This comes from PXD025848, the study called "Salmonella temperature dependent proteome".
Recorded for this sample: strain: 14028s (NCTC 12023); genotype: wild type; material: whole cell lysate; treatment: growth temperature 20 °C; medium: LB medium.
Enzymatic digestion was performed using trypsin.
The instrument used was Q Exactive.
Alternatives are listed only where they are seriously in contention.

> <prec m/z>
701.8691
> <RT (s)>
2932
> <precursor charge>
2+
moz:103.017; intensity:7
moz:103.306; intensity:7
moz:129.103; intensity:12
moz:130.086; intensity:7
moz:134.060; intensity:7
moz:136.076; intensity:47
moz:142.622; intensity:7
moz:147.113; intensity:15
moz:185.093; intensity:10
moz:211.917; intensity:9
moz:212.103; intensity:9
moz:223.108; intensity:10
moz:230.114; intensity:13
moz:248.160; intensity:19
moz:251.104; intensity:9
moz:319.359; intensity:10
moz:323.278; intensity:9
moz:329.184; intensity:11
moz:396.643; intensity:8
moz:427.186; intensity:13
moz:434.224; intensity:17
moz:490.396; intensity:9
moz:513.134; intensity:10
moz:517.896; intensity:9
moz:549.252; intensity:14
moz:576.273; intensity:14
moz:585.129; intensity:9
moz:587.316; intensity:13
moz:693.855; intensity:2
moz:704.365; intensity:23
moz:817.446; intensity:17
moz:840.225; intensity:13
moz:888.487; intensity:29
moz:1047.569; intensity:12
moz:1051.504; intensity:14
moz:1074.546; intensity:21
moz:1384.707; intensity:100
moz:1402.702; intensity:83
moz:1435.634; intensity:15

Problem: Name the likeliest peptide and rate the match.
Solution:
1) QTVDAALKDAQSR (prob. 99%)

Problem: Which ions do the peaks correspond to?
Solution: 576.273 [y5+], 704.365 [y6+], 817.446 [y7+], 888.487 [y8+], 1074.546 [y10+], 587.316 [y11++], 230.114 [b2+], 329.184 [b3+], 212.103 [b2-H2O+], 427.186 [b4-NH3+]

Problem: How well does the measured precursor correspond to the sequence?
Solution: By calculation the m/z is 701.8679, which means an error of +1.7 ppm.